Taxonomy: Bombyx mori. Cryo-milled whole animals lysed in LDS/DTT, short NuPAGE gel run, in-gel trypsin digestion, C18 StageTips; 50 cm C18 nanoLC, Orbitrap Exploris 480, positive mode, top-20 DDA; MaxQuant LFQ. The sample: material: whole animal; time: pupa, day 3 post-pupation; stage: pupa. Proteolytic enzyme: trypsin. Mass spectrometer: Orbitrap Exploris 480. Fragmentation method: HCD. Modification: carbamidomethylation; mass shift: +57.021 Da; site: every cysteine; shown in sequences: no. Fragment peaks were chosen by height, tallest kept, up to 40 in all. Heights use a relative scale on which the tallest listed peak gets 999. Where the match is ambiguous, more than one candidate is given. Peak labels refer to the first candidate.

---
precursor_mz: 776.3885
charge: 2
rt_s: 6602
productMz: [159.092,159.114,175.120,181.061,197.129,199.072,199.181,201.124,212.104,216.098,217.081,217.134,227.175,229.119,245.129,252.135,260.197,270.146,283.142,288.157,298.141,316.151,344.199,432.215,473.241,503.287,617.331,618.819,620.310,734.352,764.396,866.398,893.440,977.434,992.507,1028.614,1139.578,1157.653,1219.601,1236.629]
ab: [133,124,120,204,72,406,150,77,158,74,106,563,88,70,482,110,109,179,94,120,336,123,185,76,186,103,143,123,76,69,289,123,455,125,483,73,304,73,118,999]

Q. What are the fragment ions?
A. 260.197 is y2 +LK, 503.287 is y4 +NE, 617.331 is y5 +N, 764.396 is y6 +F, 893.440 is y7 +E, 992.507 is y8 +V, 1139.578 is y9 +F, 1236.629 is y10 +P, 618.819 is y10++, 217.081 is b2 +[Acetyl]-SS, 316.151 is b3 +V, 1219.601 is y10-NH3, 199.072 is b2-H2O, 298.141 is b3-H2O, 288.157 is a3, 197.129 is int(VP), 201.124 is int(VE-CO), 217.134 is int(PF-CO), 229.119 is int(VE), 245.129 is int(PF), 344.199 is int(VPF), 473.241 is int(PFVE), 620.310 is int(PFVEF), 734.352 is int(PFVEFN)

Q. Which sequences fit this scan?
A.
* [Acetyl]-SSVPFVEFNNELK	99%

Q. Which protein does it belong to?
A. NADP-dependent oxidoreductase domain-containing protein (A0A8R1WG51), residues 2 to 14.

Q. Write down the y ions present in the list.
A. y2, y4, y5, y6, y7, y8, y9 and y10.

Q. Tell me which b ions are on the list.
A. b2 and b3.

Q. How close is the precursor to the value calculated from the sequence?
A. The m/z calculates to 776.3881, so the error is +0.5 ppm.